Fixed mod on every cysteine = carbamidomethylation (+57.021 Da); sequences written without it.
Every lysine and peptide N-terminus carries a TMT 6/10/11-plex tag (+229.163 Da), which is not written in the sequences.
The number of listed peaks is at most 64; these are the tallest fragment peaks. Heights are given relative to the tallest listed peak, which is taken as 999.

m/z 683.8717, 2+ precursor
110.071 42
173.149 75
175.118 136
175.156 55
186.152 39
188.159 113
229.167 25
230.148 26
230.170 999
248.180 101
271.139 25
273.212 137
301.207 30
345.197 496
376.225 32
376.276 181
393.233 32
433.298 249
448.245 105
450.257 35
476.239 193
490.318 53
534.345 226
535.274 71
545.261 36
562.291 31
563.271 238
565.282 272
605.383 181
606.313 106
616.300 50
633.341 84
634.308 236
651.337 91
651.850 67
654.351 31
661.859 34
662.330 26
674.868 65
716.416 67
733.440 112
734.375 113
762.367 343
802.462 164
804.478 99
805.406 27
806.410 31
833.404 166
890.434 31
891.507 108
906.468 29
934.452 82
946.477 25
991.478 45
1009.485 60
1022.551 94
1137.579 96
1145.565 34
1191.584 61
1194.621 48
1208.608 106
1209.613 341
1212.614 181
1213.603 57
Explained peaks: 376.276 y1 +K | 433.298 y2 +G | 534.345 y3 +T | 605.383 y4 +A | 733.440 y5 +Q | 804.478 y6 +A | 891.507 y7 +S | 1022.551 y8 +M | 345.197 b1 +D | 476.239 b2 +M | 563.271 b3 +S | 634.308 b4 +A | 762.367 b5 +Q | 833.404 b6 +A | 934.452 b7 +T | 991.478 b8 +G | 716.416 y5-NH3 | 545.261 b3-H2O | 616.300 b4-H2O | 448.245 a2 | 535.274 a3 | 606.313 a4 | 734.375 a5 | 805.406 a6 | 674.868 precursor-H2O++ | 271.139 internal AQA | 230.170 tag ion
Matches:
#1 DMSAQATGK - 99%
PTMs: only the fixed ones
Molecular formula: C51[13C]8H101N13[15N]2O19S
Intensity explained: 62%
Bonds covered: 8 of 8
Source protein: Alanine--tRNA ligase, cytoplasmic (Aars1, Q8BGQ7)
Species: Mus musculus
Order not shown by the fragments: none

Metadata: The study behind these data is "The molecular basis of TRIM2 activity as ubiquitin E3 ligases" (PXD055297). The study's record names Homo sapiens and Mus musculus. Sample details: method: TMT isobaric labelling, high pH reversed-phase fractionation, nanoLC-MS/MS DDA; fraction: fraction 10. The peptides come from proteins digested with trypsin. The fragmentation method was HCD.